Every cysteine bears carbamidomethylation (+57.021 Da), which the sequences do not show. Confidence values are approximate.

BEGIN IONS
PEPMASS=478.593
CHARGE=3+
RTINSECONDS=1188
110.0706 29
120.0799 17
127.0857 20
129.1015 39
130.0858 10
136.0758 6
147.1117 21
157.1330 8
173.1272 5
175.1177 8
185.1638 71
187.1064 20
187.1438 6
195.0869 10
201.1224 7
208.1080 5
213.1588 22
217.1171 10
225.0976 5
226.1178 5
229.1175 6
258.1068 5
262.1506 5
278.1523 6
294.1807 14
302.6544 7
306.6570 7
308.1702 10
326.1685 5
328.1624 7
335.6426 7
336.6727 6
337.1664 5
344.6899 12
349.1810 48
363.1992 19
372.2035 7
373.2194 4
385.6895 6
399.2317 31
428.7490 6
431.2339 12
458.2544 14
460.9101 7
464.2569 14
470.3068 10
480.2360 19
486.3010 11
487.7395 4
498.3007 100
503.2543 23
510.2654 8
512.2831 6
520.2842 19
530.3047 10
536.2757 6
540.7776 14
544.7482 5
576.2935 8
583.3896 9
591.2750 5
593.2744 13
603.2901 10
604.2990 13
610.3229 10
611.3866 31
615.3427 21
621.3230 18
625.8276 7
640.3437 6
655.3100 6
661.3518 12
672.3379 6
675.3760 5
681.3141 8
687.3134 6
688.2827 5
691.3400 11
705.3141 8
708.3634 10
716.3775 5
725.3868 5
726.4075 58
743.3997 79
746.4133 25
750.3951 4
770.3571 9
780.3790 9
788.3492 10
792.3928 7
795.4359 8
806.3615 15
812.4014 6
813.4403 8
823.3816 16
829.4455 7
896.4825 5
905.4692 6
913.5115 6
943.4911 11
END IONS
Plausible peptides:
#1 RLEVLDSTK[+43.0058]SSR | 90%
Explained intensity: 35% | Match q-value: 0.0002 | Stretches of unproven order: R1-E3
Peak annotations: 175.1177 (y(1) +R) | 262.1506 (y(2) +S) | 349.1810 (y(3) +S) | 520.2842 (y(4) +K[+43.0058]) | 621.3230 (y(5) +T) | 708.3634 (y(6) +S) | 823.3816 (y(7) +D) | 399.2317 (b(3) +RLE) | 498.3007 (b(4) +V) | 611.3866 (b(5) +L) | 726.4075 (b(6) +D) | 813.4403 (b(7) +S) | 503.2543 (y(4)-NH3) | 604.2990 (y(5)-NH3) | 302.6544 (y(5)-NH3^2) | 691.3400 (y(6)-NH3) | 806.3615 (y(7)-NH3) | 127.0857 (b(2)-NH3^2) | 795.4359 (b(7)-H2O) | 896.4825 (b(8)-H2O) | 470.3068 (a(4)) | 583.3896 (a(5))

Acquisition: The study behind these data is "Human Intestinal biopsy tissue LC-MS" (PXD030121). The sample was sourced from Homo sapiens. Recorded for this sample: material: colon biopsy tissue; clinical group: severe ulcerative colitis; treatment: none (no infliximab history). The proteins were cleaved with trypsin. The instrument was Orbitrap Exploris 480, and the fragmentation method was HCD.